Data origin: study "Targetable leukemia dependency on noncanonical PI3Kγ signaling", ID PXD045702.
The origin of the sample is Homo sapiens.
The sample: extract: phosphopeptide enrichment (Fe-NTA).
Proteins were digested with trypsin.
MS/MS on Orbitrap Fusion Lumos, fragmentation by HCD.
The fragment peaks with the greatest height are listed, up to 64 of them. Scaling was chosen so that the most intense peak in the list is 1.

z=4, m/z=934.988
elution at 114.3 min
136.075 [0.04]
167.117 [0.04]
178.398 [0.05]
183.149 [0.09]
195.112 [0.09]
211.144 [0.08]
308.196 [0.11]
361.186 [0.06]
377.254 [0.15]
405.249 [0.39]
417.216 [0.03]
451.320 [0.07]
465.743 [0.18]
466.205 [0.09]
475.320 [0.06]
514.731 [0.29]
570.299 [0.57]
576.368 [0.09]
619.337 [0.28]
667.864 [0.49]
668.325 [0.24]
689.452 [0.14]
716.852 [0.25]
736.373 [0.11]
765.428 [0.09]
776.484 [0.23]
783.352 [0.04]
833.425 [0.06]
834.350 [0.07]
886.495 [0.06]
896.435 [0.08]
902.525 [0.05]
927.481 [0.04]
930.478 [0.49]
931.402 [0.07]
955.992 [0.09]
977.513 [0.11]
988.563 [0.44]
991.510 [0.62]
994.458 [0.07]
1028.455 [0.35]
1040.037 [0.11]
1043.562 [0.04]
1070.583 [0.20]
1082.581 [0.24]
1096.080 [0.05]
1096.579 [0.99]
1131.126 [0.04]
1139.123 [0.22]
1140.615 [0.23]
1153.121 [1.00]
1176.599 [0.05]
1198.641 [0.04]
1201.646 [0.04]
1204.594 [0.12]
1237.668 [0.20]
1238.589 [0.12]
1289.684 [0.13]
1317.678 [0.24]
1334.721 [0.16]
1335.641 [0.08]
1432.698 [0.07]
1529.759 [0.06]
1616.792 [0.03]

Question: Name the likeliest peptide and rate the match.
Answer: [TMTpro]-GLTLSPDPEERPGAEGAPLLPPPLPPPS[Phospho]PPGSGR
Assignment confidence: secure

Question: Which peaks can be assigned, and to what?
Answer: [(1153.121, "b20^2+"), (1096.579, "b19^2+"), (991.510, "b17^2+"), (570.299, "y6"), (930.478, "p-H2O^4+"), (667.864, "y14-H3PO4^2+"), (988.563, "b7"), (405.249, "internal-LPPP"), (1028.455, "y10"), (514.731, "y10^2+"), (619.337, "y13-H3PO4^2+"), (716.852, "y14^2+"), (668.325, "y13^2+"), (776.484, "b5"), (1140.615, "y12-H3PO4"), (1070.583, "y23-H3PO4^2+"), (1237.668, "y13-H3PO4"), (465.743, "y10-H3PO4^2+"), (1334.721, "y14-H3PO4"), (689.452, "b4"), (1289.684, "b23-H2O^2+"), (1238.589, "y12"), (1040.037, "b18^2+"), (308.196, "internal-LPP"), (736.373, "y8-H3PO4"), (466.205, "y9^2+"), (576.368, "b3"), (195.112, "internal-PP"), (183.149, "internal-PL-CO"), (955.992, "b16^2+"), (211.144, "internal-PL"), (1335.641, "y13"), (931.402, "y9"), (1432.698, "y14"), (834.350, "y8"), (475.320, "b2"), (833.425, "y9-H3PO4"), (927.481, "b15^2+"), (167.117, "internal-PP-CO"), (1201.646, "b21^2+"), (1043.562, "y11-H3PO4"), (417.216, "y9-H3PO4^2+")]

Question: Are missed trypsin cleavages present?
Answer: No site was missed.

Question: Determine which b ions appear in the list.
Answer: b2, b3, b4, b5, b7, b15, b16, b17, b18, b19, b20 and b21.